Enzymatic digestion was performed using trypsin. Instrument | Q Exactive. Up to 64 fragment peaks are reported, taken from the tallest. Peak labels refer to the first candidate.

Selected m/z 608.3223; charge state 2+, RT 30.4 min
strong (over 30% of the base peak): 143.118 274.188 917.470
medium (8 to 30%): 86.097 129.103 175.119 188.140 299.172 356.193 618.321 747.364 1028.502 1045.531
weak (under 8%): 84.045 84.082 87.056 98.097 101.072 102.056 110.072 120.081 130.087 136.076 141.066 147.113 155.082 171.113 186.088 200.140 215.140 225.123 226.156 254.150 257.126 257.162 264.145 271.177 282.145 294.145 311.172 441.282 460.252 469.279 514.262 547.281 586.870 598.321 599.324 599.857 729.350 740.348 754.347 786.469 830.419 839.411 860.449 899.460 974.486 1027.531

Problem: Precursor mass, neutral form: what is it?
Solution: M = (m/z − 1.00728) × 2 = 1214.630 Da.

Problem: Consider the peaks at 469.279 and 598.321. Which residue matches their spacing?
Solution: gap=129.042; residue=glutamate (E); residue mass=129.043

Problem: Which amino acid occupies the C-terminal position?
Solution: It is arginine (R).

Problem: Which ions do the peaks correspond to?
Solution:
84.05  imm E-H2O
86.10  imm L/I
101.07  imm Q
102.06  imm E
143.12  a1
171.11  b1
175.12  y1
186.09  int(QG)
257.16  y2-NH3
271.18  a2
274.19  y2
282.15  b2-NH3
299.17  b2
356.19  b3
441.28  a4
460.25  y4
469.28  b4
514.26  y10-H2O++
547.28  y5
598.32  b5
618.32  y6
729.35  y7-H2O
747.36  y7
860.45  y8
899.46  y9-H2O
917.47  y9
1028.50  y10-NH3
1045.53  y10

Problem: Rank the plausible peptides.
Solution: [+57.0215]-IQGLEASADVR (0.85)

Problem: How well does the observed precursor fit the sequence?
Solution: We calculate m/z 608.3200, so the error is +3.7 ppm.